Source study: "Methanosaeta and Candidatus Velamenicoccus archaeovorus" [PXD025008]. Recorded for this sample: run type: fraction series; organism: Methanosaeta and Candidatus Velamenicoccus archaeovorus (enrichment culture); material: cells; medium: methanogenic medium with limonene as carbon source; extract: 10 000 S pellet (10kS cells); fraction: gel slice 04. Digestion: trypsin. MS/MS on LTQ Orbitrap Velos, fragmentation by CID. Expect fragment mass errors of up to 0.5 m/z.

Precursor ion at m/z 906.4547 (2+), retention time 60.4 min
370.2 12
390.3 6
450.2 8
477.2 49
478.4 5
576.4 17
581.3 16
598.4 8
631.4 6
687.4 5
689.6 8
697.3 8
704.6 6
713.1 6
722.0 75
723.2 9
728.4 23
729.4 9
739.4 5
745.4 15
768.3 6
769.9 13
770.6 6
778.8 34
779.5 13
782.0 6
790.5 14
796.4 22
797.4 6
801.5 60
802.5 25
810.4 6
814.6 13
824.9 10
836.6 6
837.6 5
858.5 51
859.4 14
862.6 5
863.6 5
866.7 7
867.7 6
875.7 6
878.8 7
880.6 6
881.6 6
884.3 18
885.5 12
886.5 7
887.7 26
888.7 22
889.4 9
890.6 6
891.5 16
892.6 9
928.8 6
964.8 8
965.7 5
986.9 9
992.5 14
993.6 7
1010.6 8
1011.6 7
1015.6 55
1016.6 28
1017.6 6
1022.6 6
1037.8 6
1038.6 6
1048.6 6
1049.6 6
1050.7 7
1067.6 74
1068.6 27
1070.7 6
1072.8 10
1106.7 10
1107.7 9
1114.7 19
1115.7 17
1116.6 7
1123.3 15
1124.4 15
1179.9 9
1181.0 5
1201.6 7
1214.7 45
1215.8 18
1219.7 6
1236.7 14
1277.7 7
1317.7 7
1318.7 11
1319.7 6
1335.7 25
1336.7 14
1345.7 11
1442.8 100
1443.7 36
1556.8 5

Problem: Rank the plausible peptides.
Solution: ALANPMFYNTLVSADGK (0.99)

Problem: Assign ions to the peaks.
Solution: {"390.3": "y4", "477.2": "y5", "576.4": "y6", "689.6": "y7", "790.5": "y8", "1067.6": "y10", "1214.7": "y11", "1345.7": "y12", "1442.8": "y13", "722.0": "y13^2", "1556.8": "y14", "778.8": "y14^2", "814.6": "y15^2", "370.2": "b4", "598.4": "b6", "745.4": "b7", "1022.6": "b9", "1236.7": "b11", "1335.7": "b12", "1050.7": "y10-NH3", "581.3": "b6-NH3", "728.4": "b7-NH3", "891.5": "b8-NH3", "1219.7": "b11-NH3", "1317.7": "b12-H2O", "1318.7": "b12-NH3", "880.6": "a8", "478.4": "y5 isotope", "729.4": "b7-NH3 isotope", "892.6": "b8-NH3 isotope", "1068.6": "y10 isotope", "1215.8": "y11 isotope", "1319.7": "b12-NH3 isotope", "1336.7": "b12 isotope", "1443.7": "y13 isotope"}

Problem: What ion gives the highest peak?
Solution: The ion observed at m/z 1442.8 is y13. It represents the last 13 residues (PMFYNTLVSADGK), charge 1+.